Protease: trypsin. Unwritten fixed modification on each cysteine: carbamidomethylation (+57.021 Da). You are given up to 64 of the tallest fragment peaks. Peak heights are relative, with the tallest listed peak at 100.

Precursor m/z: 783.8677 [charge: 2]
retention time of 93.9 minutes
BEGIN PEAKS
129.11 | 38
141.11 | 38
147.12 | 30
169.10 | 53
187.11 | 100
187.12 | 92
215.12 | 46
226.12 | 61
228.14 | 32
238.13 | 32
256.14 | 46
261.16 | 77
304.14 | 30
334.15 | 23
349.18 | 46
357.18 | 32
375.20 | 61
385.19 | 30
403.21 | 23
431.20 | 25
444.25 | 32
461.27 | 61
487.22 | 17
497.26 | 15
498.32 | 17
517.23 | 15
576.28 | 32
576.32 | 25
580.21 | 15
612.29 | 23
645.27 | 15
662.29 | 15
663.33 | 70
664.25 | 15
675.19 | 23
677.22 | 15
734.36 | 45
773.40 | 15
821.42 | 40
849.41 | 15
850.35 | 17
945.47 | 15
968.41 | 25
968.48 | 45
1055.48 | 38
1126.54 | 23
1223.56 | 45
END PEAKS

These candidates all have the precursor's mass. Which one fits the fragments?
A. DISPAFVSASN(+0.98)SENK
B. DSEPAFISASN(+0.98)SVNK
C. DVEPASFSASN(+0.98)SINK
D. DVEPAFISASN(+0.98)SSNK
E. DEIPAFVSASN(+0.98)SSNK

Best fit: C

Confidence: highly likely, 95%
Fragment assignments:
  187.11 a2
  261.16 y2
  403.21 internal PASF
  444.25 y4-NH3
  461.27 y4
  576.32 y5
  612.29 y12(2+)
  663.33 y6
  734.36 y7
  821.42 y8
  968.48 y9
  1055.48 y10
  1126.54 y11
  1223.56 y12